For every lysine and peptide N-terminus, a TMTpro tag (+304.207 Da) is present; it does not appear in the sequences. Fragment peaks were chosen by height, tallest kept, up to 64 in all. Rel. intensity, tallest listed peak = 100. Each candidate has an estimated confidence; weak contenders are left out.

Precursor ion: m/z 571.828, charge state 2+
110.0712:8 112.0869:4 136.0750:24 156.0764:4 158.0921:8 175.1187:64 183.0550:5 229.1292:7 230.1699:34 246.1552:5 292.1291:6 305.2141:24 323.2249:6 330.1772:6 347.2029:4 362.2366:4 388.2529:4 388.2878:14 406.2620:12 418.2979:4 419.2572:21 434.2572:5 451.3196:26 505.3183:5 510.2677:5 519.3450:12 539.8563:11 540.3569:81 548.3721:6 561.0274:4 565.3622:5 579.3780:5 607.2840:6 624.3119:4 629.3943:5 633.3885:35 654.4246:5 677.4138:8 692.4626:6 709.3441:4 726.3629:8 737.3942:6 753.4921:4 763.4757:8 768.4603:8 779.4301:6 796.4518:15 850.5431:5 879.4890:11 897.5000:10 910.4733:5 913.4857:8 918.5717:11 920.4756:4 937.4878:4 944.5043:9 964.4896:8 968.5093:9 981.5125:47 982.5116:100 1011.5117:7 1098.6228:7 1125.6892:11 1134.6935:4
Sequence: TLNYTAR
Match confidence: 99%
Modifications: only the fixed ones
Elemental formula: C44[13C]7H84N12[15N]2O15
Calculated monoisotopic mass: 1141.6416 Da
Intensity explained: 34%
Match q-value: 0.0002
Taxon: Mus musculus
Observed mass: 1141.641 Da
Ion assignments: y1 +R 175.1187 | y2 +A 246.1552 | y3 +T 347.2029 | y4 +Y 510.2677 | y5 +N 624.3119 | y6 +L 737.3942 | b1 +T 406.2620 | b2 +L 519.3450 | b3 +N 633.3885 | b4 +Y 796.4518 | b5 +T 897.5000 | y1-17 158.0921 | y2-17 229.1292 | y3-17 330.1772 | y5-17 607.2840 | b4-17 779.4301 | b5-18 879.4890 | a4 768.4603 | imm R-17 112.0869 | imm Y 136.0750 | whole tag 305.2141

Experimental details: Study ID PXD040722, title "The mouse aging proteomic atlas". The sample was sourced from Mus musculus. Sample conditions: strain: C57BL/6J; genotype: wild type; mixed in run: ages 6, 15, 24 and 30 months. Digestion: trypsin. Run on Orbitrap Fusion Lumos.